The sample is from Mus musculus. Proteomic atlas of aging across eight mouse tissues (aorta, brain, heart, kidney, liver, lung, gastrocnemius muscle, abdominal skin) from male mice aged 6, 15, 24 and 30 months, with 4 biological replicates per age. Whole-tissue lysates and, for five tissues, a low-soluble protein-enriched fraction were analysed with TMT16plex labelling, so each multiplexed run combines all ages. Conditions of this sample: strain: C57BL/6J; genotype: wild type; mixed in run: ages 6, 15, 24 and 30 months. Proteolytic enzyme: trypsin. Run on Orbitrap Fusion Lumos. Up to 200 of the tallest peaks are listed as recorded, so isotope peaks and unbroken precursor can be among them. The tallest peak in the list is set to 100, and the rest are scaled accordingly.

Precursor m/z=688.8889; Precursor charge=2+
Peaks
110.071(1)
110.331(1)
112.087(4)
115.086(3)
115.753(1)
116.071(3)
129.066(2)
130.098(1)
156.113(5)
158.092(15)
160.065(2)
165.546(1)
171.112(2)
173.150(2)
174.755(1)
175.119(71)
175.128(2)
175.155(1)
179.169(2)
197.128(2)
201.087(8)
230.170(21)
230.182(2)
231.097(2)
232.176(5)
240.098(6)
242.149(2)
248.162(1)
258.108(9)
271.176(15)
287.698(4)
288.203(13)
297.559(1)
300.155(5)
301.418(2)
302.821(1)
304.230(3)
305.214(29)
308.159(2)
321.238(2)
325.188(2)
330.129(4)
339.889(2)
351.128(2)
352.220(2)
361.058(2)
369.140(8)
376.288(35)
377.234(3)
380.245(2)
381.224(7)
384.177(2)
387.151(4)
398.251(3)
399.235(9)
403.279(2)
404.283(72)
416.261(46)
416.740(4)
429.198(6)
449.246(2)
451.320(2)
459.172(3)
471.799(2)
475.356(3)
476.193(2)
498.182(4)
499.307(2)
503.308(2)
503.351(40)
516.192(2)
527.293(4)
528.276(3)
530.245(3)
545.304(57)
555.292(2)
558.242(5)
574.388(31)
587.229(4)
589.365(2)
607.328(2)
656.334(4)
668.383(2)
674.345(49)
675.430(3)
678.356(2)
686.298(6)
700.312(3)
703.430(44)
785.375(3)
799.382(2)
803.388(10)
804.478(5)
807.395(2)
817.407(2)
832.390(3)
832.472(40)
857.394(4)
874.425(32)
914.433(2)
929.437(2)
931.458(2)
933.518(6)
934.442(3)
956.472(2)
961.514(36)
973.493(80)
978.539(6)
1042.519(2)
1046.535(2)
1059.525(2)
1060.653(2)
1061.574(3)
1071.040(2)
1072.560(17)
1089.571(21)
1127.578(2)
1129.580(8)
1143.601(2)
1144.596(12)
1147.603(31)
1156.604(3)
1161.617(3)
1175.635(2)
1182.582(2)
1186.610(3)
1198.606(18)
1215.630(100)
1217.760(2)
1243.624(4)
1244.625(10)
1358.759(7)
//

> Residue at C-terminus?
R, arginine.

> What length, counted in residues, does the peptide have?
It has 9 residues.

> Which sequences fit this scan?
[TMTpro]-VVAEEEQLR
Probability correct: 0.99

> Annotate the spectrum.
- 112.087: Imm-R-NH3
- 158.092: y1-NH3
- 171.112: internal VA
- 175.119: y1
- 201.087: internal AE
- 240.098: internal EQ-H2O
- 242.149: internal QL
- 258.108: internal EQ
- 271.176: y2-NH3
- 288.203: y2
- 300.155: internal VAE
- 305.214: whole tag
- 330.129: internal AEE
- 369.140: internal EEQ-H2O
- 376.288: a1
- 387.151: internal EEQ
- 398.251: y3-H2O
- 399.235: y3-NH3
- 404.283: b1
- 416.261: y3
- 429.198: y7-NH3²⁺
- 459.172: internal AEEE
- 475.356: a2
- 503.351: b2
- 516.192: internal EEEQ
- 527.293: y4-H2O
- 528.276: y4-NH3
- 545.304: y4
- 574.388: b3
- 656.334: y5-H2O
- 674.345: y5
- 675.430: a4
- 703.430: b4
- 785.375: y6-H2O
- 803.388: y6
- 804.478: a5
- 832.472: b5
- 857.394: y7-NH3
- 874.425: y7
- 933.518: a6
- 956.472: y8-NH3
- 961.514: b6
- 973.493: y8
- 1061.574: a7
- 1089.571: b7

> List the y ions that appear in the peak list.
y1, y2, y3, y4, y5, y6, y7 and y8.

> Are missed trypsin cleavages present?
The peptide contains none.

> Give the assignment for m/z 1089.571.
m/z 1089.571, ion b7, the first 7 residues (VVAEEEQ), charge 1+.